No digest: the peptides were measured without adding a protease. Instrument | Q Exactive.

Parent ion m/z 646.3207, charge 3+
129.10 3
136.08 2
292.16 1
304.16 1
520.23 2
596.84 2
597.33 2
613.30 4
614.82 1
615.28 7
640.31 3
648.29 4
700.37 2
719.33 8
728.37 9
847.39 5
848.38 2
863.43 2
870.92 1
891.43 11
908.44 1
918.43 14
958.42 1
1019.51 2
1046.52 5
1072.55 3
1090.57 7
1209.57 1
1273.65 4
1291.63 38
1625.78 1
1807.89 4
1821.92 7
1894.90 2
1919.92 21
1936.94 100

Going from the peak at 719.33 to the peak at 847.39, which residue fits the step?
Gap of 128.06 observed, consistent with residue mass 128.06 for glutamine (Q).

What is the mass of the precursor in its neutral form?
1935.940 Da, which is the difference m/z − 1.00728 multiplied by 3.

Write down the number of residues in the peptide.
The peptide is 16 residues long.

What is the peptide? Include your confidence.
DRNTQIYKAQAQTDRE
Probability correct: 99%

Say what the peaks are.
1936.94  precursor
918.43  y8
891.43  b7
728.37  b6
719.33  y6
1090.57  b9
615.28  b5
1821.92  y15
847.39  y7
1046.52  y9
648.29  y5
1072.55  b9-H2O
136.08  immonium Y
520.23  y4
700.37  a6
304.16  y2
1209.57  y10

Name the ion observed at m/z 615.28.
The signal at m/z 615.28 corresponds to b5, namely the first 5 residues (DRNTQ), charge 1+.

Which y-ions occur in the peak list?
y2, y4, y5, y6, y7, y8, y9, y10 and y15.

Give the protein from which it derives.
HLA class I histocompatibility antigen, B alpha chain (HLA-B, P01889), residues 85 to 100.